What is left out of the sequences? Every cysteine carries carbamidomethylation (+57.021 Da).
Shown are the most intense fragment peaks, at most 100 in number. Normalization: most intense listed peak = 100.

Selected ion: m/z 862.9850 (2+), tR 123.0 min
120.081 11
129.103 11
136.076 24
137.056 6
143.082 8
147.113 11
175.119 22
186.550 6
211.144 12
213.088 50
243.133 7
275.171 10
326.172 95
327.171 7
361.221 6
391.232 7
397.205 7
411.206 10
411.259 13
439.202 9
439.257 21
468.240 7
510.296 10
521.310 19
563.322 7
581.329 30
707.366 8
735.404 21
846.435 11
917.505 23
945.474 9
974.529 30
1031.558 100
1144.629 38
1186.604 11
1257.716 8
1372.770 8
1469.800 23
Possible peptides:
1. AALPDLLGGPIADFVQK 99%
PTMs: none
Chemical formula: C80H129N19O23
Precursor mass error: +2.7 ppm
Explained intensity: 78%
Bonds covered: 12 of 16
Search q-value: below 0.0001
Protein match: Helicase domain protein (Pden_1526, A1B282)
Position in protein: 864-880
Species: Paracoccus denitrificans
Precursor neutral mass: 1723.955 Da
Peak identities:
120.081 imm F
129.103 y1-H2O
143.082 b2
147.113 y1
211.144 internal LP
213.088 internal PD
275.171 y2
326.172 internal LPD
397.205 internal ALPD
439.257 internal LPDL
468.240 b5
521.310 y4
563.322 b6-H2O
581.329 b6
707.366 y6
735.404 y14++
917.505 y8
974.529 y9
1031.558 y10
1144.629 y11
1257.716 y12
1372.770 y13
1469.800 y14

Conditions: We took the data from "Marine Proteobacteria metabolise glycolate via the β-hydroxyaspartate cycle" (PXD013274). Material from Paracoccus denitrificans PD1222 was analysed. Experimental condition: strain: PD1222; material: cells; time: mid-exponential phase; extract: SDS lysate, tryptic peptides (SP3). Protein digestion was performed with trypsin. Instrument for these spectra: Q Exactive.